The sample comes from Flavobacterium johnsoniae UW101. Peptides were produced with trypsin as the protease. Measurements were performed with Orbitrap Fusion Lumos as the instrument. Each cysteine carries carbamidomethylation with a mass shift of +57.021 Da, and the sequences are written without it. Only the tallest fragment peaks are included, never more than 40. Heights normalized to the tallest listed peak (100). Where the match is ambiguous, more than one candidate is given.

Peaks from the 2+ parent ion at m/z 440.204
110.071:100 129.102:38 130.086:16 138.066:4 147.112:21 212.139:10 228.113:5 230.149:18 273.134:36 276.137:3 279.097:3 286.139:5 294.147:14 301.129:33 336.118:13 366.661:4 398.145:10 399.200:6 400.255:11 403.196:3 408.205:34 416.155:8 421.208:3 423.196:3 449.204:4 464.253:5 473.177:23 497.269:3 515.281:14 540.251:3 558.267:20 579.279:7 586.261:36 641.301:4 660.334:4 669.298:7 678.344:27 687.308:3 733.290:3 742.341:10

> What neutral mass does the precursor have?
Computed: 878.393 Da. Method: (m/z − 1.00728) × 2.

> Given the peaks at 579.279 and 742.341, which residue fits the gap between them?
Measured gap 163.062 versus residue mass 163.063: a match to tyrosine (Y).

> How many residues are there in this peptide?
7 amino acid residues.

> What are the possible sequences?
HYDGLM(+15.99)K
Conf.: 0.99

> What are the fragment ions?
imm. H	110.071
y1-H2O	129.102
y1-NH3	130.086
y1	147.112
y2-CH4SO	230.149
a2	273.134
y2-H2O	276.137
int. YD	279.097
int. DGL	286.139
y2	294.147
b2	301.129
int. YDG	336.118
b3-H2O	398.145
y4-CH4SO	400.255
parent-CH4SO^2	408.205
b3	416.155
int. YDGL	449.204
y4	464.253
b4	473.177
y5-CH4SO	515.281
a5	558.267
y5	579.279
b5	586.261
b6-CH4SO	669.298
y6-CH4SO	678.344
b6	733.290
y6	742.341

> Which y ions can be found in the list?
y1, y2, y4, y5 and y6.